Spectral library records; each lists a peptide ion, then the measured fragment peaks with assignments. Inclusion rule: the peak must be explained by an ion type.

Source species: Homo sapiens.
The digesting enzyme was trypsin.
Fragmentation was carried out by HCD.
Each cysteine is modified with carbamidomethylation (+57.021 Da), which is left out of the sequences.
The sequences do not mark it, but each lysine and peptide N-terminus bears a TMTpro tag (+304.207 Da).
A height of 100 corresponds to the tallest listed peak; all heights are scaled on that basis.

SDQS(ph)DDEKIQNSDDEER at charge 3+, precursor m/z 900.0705
158.09 5 y1-NH3
175.12 18 y1
245.08 2 int DE
287.13 1 y2-NH3
304.16 16 y2
305.21 5 intact tag
392.25 3 b1
415.19 3 y3-H2O
433.20 20 y3
507.27 15 b2
548.23 16 y4
635.33 3 b3
663.26 3 y5
704.35 3 b4-H3PO4
748.38 5 b8-H3PO4++
750.29 4 y6
769.39 3 y10++
804.92 3 b9-H3PO4++
819.38 4 b5-H3PO4
824.90 2 y11-H2O++
833.91 11 y11++
847.30 3 y7-NH3
853.91 2 b9++
864.33 7 y7
867.41 100 prec-H3PO4+++
868.95 3 b10-H3PO4++
891.42 6 y12++
894.07 5 prec-H2O+++
925.97 2 b11-H3PO4++
934.41 7 b6-H3PO4
974.38 1 y8-H2O
975.36 3 y8-NH3
983.45 1 y14-H3PO4++
992.39 8 y8
1027.00 3 b13-H3PO4++
1032.38 1 b6
1047.48 5 y15-H3PO4++
1063.45 2 b7-H3PO4
1084.51 3 b14-H3PO4++
1087.46 2 y9-H2O
1105.47 5 y9
1213.55 5 b16-H3PO4++
1666.81 2 y11
Confidence: 0.99